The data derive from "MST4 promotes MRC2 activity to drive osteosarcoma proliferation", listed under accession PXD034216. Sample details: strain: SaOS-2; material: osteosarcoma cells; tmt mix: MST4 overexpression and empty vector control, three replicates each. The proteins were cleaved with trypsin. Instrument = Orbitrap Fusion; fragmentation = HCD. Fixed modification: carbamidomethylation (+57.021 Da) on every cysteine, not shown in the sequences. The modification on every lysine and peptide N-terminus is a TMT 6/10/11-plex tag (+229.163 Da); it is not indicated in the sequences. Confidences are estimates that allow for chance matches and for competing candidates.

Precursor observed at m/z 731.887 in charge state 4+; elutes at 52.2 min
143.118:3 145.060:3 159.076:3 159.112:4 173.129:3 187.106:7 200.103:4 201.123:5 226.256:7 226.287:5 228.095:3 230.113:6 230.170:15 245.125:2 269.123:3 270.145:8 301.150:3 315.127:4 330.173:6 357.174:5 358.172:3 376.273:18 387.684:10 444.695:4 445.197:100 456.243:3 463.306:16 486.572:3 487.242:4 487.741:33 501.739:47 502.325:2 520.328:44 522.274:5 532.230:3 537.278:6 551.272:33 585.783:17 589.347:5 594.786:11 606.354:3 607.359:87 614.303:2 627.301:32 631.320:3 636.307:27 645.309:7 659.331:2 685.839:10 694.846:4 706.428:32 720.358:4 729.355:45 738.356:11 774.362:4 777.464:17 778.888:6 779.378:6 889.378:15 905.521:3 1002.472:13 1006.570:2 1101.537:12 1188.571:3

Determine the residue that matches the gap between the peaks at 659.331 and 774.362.
The difference is 115.031, which corresponds to aspartate (D), residue mass 115.027.

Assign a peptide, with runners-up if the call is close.
YEHDDIVSTVSVLSSGTQAVSGSK
Est. probability: 99%
Close rivals: none found

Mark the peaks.
376.273 [y1], 463.306 [y2], 520.328 [y3], 607.359 [y4], 706.428 [y5], 777.464 [y6], 905.521 [y7], 1006.570 [y8], 522.274 [b2], 659.331 [b3], 330.173 [b3++], 774.362 [b4], 387.684 [b4++], 889.378 [b5], 445.197 [b5++], 1002.472 [b6], 501.739 [b6++], 1101.537 [b7], 551.272 [b7++], 1188.571 [b8], 594.786 [b8++], 645.309 [b9++], 694.846 [b10++], 738.356 [b11++], 589.347 [y4-H2O], 585.783 [b8-H2O++], 636.307 [b9-H2O++], 685.839 [b10-H2O++], 729.355 [b11-H2O++], 778.888 [b12-H2O++], 145.060 [int(SG)], 159.076 [int(GT)], 159.112 [int(VS-CO)], 173.129 [int(TV-CO)], 187.106 [int(VS)], 200.103 [int(QA)], 201.123 [int(TV)], 230.113 [int(TQ)], 301.150 [int(TQA)], 358.172 [int(GTQA)], 230.170 [intact tag]

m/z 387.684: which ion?
The ion b4++ accounts for m/z 387.684: the first 4 residues (YEHD), charge 2+.

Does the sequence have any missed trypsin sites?
No, none.

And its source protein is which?
Methylosome protein WDR77 (WDR77, Q9BQA1), residues 122 to 145.